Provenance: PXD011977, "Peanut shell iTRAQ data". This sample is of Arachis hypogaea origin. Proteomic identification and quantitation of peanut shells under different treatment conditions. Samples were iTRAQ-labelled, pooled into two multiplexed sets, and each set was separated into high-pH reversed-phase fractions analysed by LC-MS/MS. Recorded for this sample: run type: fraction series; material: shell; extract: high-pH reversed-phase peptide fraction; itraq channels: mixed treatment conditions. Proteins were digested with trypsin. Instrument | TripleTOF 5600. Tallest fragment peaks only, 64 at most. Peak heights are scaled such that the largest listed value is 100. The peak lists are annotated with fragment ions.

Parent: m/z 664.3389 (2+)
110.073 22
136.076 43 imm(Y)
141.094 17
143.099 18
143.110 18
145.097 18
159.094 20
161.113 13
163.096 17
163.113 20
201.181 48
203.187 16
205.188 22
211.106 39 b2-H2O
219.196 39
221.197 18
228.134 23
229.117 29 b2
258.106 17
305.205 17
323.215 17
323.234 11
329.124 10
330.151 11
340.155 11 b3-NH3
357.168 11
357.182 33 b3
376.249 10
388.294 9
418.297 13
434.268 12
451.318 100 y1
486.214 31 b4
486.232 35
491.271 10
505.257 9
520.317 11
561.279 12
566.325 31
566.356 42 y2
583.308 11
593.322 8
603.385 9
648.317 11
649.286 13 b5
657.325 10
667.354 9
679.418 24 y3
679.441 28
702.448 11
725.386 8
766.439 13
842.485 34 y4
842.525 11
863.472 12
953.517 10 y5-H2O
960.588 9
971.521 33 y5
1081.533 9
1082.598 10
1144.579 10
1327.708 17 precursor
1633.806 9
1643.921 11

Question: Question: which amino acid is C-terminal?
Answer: K, lysine.

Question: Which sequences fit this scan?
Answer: [Acetyl]-SVQEYLDK[iTRAQ8plex] [near certain]

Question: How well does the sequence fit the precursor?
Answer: -25.7 ppm, based on a calculated m/z of 664.3560.

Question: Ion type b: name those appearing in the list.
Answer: b2, b3, b4 and b5.

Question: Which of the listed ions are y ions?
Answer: y1, y2, y3, y4 and y5.